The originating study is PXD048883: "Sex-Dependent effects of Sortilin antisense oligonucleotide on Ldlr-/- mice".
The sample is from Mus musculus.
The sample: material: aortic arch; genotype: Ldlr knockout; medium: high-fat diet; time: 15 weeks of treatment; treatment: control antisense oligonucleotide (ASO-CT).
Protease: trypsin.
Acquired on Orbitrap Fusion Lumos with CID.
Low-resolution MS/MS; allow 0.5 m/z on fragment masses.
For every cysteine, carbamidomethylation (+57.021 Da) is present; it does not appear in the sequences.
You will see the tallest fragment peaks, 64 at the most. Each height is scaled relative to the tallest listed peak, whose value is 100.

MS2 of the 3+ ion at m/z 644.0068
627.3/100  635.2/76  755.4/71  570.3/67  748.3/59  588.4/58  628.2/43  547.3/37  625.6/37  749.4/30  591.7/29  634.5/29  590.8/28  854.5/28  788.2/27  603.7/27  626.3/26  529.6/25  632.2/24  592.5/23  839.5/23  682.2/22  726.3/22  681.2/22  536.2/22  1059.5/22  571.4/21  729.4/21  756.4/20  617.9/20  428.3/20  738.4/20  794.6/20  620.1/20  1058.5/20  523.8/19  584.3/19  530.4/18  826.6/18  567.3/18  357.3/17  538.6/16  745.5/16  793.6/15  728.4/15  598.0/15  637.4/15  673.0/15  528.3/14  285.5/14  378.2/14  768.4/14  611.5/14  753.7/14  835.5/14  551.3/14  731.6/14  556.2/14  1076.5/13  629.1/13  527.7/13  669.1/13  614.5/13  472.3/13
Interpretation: DYQEVIQSIVQGPGALGR, probability 0.99
Modified residues: none
Monoisotopic mass: 1928.9956 Da
Precursor mass error: +1.5 ppm
Matched intensity: 47%
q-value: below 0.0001
Protein match: Rho guanine nucleotide exchange factor 17 (Arhgef17, Q80U35)
Protein's organism: Mus musculus
Residues whose order the peaks leave open: D1-Y2, Q3-E4, S8-I9, G14-A15, L16-R18
Ions assigned:
627.3/100 [y7]  635.2/76 [b5]  755.4/71 [y8]  570.3/67 [y6]  748.3/59 [b6]  588.4/58 [b10++]  628.2/43 [y7 13C]  547.3/37 [?]  625.6/37 [?]  749.4/30 [b6 13C]  591.7/29 [y12++]  634.5/29 [?]  590.8/28 [?]  854.5/28 [y9]  788.2/27 [?]  603.7/27 [?]  626.3/26 [?]  529.6/25 [?]  632.2/24 [?]  592.5/23 [?]  839.5/23 [?]  682.2/22 [?]  726.3/22 [?]  681.2/22 [?]  536.2/22 [b4]  1059.5/22 [?]  571.4/21 [y6 13C]  729.4/21 [b13++]  756.4/20 [y8 13C]  617.9/20 [?]  428.3/20 [?]  738.4/20 [?]  794.6/20 [?]  620.1/20 [?]  1058.5/20 [b9-H2O]  523.8/19 [?]  584.3/19 [?]  530.4/18 [?]  826.6/18 [y16++]  567.3/18 [?]  357.3/17 [?]  538.6/16 [b9++]  745.5/16 [?]  793.6/15 [b15++]  728.4/15 [?]  598.0/15 [?]  637.4/15 [?]  673.0/15 [?]  528.3/14 [?]  285.5/14 [?]  378.2/14 [?]  768.4/14 [?]  611.5/14 [?]  753.7/14 [?]  835.5/14 [?]  551.3/14 [?]  731.6/14 [?]  556.2/14 [?]  1076.5/13 [b9]  629.1/13 [?]  527.7/13 [y11++]  669.1/13 [?]  614.5/13 [?]  472.3/13 [?]